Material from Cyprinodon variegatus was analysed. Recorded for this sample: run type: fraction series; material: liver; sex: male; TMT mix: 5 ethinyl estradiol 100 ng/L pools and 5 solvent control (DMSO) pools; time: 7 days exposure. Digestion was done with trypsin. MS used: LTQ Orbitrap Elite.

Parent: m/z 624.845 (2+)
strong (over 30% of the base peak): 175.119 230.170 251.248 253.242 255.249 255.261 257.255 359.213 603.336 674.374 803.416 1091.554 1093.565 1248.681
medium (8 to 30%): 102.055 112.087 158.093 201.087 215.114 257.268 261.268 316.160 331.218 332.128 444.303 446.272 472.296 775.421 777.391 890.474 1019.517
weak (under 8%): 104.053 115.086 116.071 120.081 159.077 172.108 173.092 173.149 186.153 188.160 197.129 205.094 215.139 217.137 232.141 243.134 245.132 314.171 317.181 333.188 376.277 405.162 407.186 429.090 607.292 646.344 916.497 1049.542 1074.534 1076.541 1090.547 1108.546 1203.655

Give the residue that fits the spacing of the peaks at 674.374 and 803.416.
Taking the difference yields 129.042, in agreement with glutamate (E), residue mass 129.043.

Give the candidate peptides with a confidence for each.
{"[+229.1629]-EIMAELTGR": 0.99}

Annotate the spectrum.
102.055 (immonium E), 104.053 (immonium M), 112.087 (immonium R-NH3), 158.093 (y1-NH3), 175.119 (y1), 215.114 (y2-NH3), 230.170 (cleaved tag), 232.141 (y2), 314.171 (internal AEL), 316.160 (y3-NH3), 331.218 (a1), 332.128 (internal MAE), 333.188 (y3), 359.213 (b1), 444.303 (a2), 446.272 (y4), 472.296 (b2), 603.336 (b3), 674.374 (b4), 775.421 (a5), 777.391 (y7), 803.416 (b5), 890.474 (y8), 916.497 (b6), 1248.681 (prec)

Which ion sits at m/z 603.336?
The ion at m/z 603.336 is b3, corresponding to the first 3 residues (EIM), charge 1+.

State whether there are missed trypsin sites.
No missed cleavages.

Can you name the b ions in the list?
b1, b2, b3, b4, b5 and b6.